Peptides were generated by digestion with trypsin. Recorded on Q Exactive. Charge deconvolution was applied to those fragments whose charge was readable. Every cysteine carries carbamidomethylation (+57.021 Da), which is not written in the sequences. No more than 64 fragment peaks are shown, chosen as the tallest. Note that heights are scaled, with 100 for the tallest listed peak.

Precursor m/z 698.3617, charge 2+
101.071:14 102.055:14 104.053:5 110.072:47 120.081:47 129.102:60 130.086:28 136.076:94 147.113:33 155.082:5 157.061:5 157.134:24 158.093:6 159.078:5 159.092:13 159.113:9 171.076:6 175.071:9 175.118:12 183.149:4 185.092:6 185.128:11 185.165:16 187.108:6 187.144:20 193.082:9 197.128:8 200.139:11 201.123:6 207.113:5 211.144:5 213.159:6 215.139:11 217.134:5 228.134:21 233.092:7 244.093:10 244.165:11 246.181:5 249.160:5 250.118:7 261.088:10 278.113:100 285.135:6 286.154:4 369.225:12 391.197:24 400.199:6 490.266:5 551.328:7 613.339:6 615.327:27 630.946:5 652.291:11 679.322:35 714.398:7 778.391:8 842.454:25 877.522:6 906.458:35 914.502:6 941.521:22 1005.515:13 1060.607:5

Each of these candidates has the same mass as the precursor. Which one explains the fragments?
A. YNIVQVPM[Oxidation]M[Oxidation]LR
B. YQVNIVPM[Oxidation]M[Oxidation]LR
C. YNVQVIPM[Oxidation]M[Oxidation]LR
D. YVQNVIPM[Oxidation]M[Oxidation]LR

YNIVQVPM[Oxidation]M[Oxidation]LR, candidate A.

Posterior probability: 0.99
Assigned peaks:
- b2, 278.11
- imm. Y, 136.08
- y5, 679.32
- y7, 906.46
- y5-CH4SO, 615.33
- y7-CH4SO, 842.45
- b3, 391.20
- y8-CH4SO, 941.52
- imm. Q, 101.07
- y8, 1005.52
- y1, 175.12
- b2-NH3, 261.09
- y6, 778.39
- y6-CH4SO, 714.40
- a2, 250.12
- y1-NH3, 158.09
- b4, 490.27
- imm. M, 104.05